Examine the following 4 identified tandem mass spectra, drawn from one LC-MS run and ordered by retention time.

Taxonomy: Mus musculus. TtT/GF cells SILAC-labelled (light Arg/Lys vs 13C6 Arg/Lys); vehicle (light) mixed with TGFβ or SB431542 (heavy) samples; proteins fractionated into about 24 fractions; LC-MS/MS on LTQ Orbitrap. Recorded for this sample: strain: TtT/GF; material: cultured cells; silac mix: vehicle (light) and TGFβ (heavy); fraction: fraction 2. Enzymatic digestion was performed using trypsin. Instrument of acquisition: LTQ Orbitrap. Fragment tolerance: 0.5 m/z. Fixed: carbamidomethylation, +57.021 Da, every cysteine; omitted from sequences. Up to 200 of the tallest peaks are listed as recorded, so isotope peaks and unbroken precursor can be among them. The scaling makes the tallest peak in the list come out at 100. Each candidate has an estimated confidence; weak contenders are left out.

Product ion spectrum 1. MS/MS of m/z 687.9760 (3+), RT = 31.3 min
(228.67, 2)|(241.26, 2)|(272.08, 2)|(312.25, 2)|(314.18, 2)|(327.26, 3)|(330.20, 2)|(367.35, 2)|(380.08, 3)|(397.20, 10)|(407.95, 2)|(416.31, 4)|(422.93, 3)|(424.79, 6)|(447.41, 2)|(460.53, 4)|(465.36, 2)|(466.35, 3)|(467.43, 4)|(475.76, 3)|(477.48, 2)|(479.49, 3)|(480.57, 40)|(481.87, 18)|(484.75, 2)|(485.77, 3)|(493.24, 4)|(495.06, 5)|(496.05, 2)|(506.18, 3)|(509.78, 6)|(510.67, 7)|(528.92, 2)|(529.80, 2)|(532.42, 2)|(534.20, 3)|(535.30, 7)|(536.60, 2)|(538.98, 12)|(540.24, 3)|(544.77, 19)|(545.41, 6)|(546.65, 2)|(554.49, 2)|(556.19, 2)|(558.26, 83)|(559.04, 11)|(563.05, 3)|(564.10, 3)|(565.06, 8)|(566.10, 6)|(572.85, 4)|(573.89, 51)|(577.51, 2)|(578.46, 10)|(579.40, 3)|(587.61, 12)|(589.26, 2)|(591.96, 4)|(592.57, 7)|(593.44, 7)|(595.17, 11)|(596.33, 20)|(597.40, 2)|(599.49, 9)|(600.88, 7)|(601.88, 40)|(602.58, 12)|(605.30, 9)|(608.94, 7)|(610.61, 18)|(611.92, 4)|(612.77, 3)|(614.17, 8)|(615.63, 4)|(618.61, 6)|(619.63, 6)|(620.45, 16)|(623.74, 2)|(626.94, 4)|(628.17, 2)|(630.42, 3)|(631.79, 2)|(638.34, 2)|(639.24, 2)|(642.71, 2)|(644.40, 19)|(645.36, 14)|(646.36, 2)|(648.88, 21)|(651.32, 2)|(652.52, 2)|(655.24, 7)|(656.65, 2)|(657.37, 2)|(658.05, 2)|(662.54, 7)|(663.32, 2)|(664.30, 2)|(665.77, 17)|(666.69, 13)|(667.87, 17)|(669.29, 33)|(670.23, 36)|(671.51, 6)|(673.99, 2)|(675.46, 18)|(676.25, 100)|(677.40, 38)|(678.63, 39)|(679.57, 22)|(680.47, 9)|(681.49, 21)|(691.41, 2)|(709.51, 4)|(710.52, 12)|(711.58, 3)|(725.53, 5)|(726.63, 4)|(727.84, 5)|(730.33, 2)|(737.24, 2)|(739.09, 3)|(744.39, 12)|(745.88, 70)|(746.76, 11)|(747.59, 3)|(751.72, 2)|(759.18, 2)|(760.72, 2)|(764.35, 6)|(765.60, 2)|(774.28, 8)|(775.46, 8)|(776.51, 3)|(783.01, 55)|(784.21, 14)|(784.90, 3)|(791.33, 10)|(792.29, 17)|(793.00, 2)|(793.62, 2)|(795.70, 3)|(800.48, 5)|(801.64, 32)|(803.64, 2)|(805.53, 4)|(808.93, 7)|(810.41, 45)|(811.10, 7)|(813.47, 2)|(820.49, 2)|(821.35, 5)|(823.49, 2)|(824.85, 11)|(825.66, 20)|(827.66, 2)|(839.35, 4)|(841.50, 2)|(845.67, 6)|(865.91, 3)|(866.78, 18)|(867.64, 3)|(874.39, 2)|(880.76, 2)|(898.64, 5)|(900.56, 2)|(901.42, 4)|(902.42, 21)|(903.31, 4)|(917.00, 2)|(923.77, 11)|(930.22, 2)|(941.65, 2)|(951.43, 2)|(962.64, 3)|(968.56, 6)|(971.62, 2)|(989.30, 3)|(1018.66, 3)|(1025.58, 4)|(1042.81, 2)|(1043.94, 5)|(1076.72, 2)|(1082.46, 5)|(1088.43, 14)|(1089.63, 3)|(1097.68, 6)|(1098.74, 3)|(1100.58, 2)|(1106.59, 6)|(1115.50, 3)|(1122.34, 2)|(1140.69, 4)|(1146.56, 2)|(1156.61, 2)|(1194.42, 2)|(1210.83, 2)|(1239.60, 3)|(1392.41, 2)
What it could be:
- EEAIEHNYGGHDDDLSVR(+6.02) | near certain, 99%
Backbone bonds with an ion: 10 of 17
Ion assignments:
| m/z | ion |
|---|---|
| 330.20 | b3 |
| 367.35 | y3 |
| 480.57 | y4 |
| 481.87 | y8(2+) |
| 538.98 | y10(2+) |
| 578.46 | y15(3+) or y5-NH3 |
| 595.17 | y5 or b16(3+) |
| 620.45 | y11(2+) |
| 667.87 | b12-H2O(2+) |
| 710.52 | y6 |
| 711.58 | y6 iso1 |
| 745.88 | y13(2+) |
| 783.01 | b14-H2O(2+) |
| 792.29 | b14(2+) |
| 810.41 | y14(2+) |
| 866.78 | y15(2+) |
| 902.42 | y16(2+) |
| 1100.58 | b10 |
| 1239.60 | y11 |

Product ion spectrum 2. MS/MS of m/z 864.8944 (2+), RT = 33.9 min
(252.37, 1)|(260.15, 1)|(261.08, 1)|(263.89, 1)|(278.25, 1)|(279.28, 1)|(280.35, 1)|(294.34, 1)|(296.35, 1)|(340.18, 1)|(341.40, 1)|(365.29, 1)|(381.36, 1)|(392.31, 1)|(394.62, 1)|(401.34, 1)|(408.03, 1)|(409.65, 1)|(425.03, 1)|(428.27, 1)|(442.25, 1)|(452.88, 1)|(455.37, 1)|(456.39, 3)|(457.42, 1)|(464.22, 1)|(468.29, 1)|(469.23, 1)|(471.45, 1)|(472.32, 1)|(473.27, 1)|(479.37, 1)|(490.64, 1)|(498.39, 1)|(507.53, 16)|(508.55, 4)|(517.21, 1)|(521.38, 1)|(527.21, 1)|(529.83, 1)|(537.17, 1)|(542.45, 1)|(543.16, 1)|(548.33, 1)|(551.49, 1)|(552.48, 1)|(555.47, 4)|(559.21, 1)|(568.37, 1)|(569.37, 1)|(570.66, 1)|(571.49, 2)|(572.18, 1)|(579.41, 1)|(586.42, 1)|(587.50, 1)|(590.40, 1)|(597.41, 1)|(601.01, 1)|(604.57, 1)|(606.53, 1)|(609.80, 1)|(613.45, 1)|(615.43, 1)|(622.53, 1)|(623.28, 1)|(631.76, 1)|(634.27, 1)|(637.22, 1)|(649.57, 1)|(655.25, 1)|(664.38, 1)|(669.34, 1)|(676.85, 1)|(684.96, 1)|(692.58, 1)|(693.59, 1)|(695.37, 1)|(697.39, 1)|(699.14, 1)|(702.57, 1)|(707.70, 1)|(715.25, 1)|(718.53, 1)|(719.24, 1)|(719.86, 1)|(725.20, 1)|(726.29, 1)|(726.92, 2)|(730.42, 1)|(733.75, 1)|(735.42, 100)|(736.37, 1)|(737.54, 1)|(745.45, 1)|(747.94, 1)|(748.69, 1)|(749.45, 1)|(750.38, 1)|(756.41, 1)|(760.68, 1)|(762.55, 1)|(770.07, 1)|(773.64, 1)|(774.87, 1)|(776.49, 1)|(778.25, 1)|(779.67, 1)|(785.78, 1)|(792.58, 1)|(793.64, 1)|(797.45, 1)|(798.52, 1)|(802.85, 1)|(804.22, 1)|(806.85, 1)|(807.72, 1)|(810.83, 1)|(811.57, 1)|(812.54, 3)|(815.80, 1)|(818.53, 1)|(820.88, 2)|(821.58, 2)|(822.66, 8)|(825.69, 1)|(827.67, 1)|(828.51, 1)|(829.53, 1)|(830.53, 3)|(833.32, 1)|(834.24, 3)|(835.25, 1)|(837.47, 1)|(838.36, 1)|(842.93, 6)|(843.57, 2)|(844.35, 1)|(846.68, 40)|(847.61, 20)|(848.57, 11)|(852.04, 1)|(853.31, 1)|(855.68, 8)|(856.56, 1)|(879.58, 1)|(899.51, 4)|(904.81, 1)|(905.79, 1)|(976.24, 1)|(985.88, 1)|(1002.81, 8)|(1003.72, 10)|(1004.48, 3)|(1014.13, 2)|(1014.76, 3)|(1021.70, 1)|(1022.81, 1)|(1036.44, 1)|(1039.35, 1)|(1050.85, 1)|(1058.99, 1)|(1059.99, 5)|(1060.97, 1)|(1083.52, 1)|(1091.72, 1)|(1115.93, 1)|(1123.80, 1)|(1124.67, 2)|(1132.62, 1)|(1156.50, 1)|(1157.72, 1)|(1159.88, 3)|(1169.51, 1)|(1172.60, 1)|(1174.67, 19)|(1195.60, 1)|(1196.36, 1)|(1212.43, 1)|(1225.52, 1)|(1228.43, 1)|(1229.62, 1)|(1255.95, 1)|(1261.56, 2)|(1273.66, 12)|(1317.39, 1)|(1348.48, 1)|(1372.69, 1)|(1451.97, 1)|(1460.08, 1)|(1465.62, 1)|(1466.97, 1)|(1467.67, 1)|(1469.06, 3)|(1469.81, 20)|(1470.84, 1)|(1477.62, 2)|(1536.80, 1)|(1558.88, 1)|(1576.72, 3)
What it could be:
- CVPVVCDSSQESEVK(+6.02) | near certain, 99%
Backbone bonds with an ion: 7 of 14
Ion assignments:
| m/z | ion |
|---|---|
| 456.39 | b4 |
| 457.42 | b4 iso1 |
| 555.47 | b5 |
| 735.42 | y13(2+) |
| 830.53 | b7 |
| 1014.76 | y9 |
| 1174.67 | y10 |
| 1273.66 | y11 |
| 1469.81 | y13 |
| 1470.84 | y13 iso1 |
| 1477.62 | b13 |
| 1576.72 | b14 |

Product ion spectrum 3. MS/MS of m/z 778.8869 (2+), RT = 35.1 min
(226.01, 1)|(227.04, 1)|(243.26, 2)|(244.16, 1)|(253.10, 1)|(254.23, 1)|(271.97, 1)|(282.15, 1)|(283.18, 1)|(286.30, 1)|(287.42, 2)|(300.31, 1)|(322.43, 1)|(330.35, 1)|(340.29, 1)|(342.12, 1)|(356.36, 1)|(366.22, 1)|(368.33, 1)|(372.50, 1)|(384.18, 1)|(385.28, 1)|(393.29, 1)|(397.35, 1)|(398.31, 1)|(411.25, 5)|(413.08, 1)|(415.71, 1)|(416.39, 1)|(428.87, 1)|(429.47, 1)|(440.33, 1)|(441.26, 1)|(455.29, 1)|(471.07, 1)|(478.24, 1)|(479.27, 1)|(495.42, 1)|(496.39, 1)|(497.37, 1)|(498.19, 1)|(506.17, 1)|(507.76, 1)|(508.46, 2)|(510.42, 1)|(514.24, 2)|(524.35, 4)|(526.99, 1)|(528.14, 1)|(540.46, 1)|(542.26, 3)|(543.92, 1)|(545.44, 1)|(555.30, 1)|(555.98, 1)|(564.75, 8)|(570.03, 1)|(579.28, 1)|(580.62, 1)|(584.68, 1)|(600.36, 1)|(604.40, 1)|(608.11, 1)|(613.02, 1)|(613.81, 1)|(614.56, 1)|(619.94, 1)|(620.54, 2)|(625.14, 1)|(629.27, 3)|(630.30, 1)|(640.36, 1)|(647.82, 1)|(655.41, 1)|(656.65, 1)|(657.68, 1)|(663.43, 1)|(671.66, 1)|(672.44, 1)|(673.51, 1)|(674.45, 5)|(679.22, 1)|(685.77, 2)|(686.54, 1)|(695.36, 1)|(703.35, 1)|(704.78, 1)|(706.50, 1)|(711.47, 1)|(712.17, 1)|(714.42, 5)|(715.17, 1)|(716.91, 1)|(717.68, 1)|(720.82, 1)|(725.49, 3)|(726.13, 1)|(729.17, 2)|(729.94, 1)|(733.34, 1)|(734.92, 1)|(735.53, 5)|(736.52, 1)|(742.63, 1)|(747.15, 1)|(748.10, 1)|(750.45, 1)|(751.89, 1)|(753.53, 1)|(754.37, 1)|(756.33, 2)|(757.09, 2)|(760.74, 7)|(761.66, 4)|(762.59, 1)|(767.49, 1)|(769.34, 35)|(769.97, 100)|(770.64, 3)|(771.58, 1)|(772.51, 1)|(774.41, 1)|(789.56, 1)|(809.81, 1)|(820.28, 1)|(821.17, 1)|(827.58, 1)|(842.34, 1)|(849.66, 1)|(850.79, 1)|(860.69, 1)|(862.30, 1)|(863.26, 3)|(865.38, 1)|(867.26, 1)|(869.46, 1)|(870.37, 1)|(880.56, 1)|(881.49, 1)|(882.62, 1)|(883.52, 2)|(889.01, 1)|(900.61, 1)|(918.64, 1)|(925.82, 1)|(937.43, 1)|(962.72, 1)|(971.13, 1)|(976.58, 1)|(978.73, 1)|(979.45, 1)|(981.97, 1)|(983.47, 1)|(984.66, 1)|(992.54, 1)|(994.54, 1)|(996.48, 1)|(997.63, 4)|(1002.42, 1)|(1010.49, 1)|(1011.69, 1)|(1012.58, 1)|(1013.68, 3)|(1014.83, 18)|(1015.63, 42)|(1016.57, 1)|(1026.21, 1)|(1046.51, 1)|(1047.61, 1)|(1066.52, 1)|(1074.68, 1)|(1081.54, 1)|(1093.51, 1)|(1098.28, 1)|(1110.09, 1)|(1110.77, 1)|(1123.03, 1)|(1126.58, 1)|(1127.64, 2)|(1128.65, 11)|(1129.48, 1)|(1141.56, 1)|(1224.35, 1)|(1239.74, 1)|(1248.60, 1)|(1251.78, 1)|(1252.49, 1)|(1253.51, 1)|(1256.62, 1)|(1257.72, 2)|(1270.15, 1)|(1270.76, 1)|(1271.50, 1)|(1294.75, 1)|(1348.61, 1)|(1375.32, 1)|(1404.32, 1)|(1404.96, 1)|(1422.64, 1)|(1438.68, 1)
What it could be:
- EGLELPEDEEEK(+6.02)K(+6.02) | near certain, 99%
Backbone bonds with an ion: 5 of 12
Ion assignments:
| m/z | ion |
|---|---|
| 411.25 | b4-H2O |
| 514.24 | a5 |
| 524.35 | b5-H2O |
| 542.26 | b5 |
| 564.75 | y9(2+) |
| 620.54 | y10-H2O(2+) |
| 629.27 | y10(2+) |
| 674.45 | y5 |
| 714.42 | y12(2+) |
| 769.97 | p-H2O(2+) |
| 883.52 | b8 |
| 997.63 | y8-H2O |
| 1015.63 | y8 |
| 1016.57 | y8 iso1 |
| 1128.65 | y9 |
| 1129.48 | y9 iso1 |
| 1257.72 | y10 |

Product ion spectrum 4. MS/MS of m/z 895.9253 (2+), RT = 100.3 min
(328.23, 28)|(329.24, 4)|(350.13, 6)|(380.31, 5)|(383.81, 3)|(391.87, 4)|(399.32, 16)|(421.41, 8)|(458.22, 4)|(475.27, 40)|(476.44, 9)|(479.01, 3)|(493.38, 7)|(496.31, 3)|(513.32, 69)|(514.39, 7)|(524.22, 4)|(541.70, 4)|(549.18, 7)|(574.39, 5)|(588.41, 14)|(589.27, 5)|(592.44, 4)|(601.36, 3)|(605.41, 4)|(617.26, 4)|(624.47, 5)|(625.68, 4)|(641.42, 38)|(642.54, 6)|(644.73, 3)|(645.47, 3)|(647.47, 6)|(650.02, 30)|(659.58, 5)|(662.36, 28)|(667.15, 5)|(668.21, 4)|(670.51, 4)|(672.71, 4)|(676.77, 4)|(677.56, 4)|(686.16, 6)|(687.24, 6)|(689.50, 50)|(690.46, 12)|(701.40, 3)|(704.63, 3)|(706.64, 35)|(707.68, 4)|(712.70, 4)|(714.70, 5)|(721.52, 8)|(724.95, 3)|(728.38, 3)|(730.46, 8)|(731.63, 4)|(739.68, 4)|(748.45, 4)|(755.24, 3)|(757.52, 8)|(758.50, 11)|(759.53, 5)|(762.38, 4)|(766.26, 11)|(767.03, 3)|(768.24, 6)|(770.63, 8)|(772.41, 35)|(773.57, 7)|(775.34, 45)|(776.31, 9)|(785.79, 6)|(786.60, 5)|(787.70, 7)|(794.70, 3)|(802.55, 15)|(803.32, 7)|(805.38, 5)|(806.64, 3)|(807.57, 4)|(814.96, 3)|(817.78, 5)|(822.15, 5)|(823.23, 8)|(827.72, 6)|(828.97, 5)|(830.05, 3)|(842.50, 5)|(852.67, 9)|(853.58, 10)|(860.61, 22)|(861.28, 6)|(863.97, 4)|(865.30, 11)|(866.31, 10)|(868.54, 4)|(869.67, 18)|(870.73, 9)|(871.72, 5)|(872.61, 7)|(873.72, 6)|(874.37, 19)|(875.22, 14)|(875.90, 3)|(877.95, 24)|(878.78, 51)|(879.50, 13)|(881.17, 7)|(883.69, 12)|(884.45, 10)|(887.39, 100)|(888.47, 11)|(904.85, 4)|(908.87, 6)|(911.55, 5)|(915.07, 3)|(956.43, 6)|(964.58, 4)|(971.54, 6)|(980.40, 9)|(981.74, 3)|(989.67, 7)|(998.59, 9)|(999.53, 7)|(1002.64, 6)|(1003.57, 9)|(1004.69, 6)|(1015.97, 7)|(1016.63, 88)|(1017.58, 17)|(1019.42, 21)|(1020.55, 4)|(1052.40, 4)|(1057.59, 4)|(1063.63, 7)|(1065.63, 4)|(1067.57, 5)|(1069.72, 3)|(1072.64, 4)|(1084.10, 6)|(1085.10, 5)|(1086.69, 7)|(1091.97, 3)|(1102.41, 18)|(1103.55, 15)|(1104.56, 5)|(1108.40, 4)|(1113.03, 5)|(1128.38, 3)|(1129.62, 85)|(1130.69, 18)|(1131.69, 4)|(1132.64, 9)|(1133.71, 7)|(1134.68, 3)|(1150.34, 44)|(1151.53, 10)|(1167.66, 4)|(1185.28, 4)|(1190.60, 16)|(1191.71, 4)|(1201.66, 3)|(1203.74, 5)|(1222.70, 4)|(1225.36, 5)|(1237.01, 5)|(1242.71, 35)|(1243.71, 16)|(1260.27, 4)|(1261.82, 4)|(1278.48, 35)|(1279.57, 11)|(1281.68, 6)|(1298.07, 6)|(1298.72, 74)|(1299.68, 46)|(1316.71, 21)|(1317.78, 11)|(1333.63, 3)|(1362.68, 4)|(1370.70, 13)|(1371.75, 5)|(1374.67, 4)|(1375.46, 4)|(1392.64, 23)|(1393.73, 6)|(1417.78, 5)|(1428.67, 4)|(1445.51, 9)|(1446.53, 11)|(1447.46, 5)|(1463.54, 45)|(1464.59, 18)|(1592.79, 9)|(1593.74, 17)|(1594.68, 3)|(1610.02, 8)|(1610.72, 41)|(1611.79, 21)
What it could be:
- ADYAQLLEDMQNAFR(+6.02) | near certain, 99%
Backbone bonds with an ion: 13 of 14
Ion assignments:
| m/z | ion |
|---|---|
| 328.23 | y2 |
| 350.13 | b3 |
| 399.32 | y3 |
| 496.31 | y4-NH3 |
| 513.32 | y4 |
| 514.39 | y4 iso1 |
| 549.18 | b5 |
| 641.42 | y5 |
| 642.54 | y5 iso1 |
| 662.36 | b6 |
| 772.41 | y6 |
| 773.57 | y6 iso1 |
| 775.34 | b7 |
| 776.31 | b7 iso1 |
| 860.61 | y14(2+) |
| 887.39 | y7 |
| 888.47 | y7 iso1 |
| 1016.63 | y8 |
| 1017.58 | y8 iso1 |
| 1019.42 | b9 |
| 1020.55 | b9 iso1 |
| 1129.62 | y9 |
| 1130.69 | y9 iso1 |
| 1242.71 | y10 |
| 1243.71 | y10 iso1 |
| 1278.48 | b11 |
| 1279.57 | b11 iso1 |
| 1370.70 | y11 |
| 1371.75 | y11 iso1 |
| 1374.67 | b12-H2O |
| 1392.64 | b12 |
| 1393.73 | b12 iso1 |
| 1463.54 | b13 |
| 1464.59 | b13 iso1 |
| 1592.79 | b14-H2O |
| 1593.74 | b14-NH3 |
| 1594.68 | b14-NH3 iso1 |
| 1610.72 | b14 |
| 1611.79 | b14 iso1 |